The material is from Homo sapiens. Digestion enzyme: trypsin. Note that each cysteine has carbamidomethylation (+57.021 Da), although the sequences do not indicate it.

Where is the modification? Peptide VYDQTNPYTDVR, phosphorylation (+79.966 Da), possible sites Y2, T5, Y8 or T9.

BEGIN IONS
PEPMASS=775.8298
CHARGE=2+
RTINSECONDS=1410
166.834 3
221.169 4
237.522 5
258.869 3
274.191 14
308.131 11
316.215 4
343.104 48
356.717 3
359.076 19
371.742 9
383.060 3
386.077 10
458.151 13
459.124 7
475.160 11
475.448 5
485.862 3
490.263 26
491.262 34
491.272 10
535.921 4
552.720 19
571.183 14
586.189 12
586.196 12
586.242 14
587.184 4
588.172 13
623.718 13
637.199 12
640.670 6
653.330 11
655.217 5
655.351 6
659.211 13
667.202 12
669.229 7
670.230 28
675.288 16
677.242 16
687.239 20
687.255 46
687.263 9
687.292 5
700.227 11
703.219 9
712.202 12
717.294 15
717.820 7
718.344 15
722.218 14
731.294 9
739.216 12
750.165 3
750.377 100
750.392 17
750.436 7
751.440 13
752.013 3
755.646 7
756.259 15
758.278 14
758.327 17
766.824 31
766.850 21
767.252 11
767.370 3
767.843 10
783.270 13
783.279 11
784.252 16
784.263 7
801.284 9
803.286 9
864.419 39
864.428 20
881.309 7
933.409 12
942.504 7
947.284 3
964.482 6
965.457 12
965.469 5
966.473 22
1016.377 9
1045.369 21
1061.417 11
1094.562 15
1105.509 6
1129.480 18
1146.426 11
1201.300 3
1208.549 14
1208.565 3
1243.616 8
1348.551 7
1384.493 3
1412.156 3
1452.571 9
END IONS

The modification is placed on Y2, which gives VY[+79.9663]DQTNPYTDVR. The observation of b2+ at 343.104, b4+ at 586.189 and y10+ at 1208.549 is consistent with Y2 and inconsistent with T5. Take b2+ at 343.104, y6+ at 750.377 and y7+ at 864.419: this evidence fits Y2 and not Y8. Placement on Y2 fits b2+ at 343.104, y6+ at 750.377 and y7+ at 864.419; placement on T9 does not.

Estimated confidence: 98%
Annotated peaks: {"274.191": "y2+ +VR", "490.263": "y4+ +TD", "653.330": "y5+ +Y", "750.377": "y6+ +P", "864.419": "y7+ +N", "965.469": "y8+ +T", "1208.549": "y10+ +DQ", "343.104": "b2+ +VY[+79.9663]", "586.189": "b4+ +DQ", "687.239": "b5+ +T", "801.284": "b6+ +N", "1061.417": "b8+ +PY", "717.294": "y11-H2O++", "669.229": "b5-H2O+", "783.270": "b6-H2O+", "784.252": "b6-NH3+", "881.309": "b7-NH3+", "766.824": "p-H2O++", "588.172": "int. Y[+79.9663]DQT"}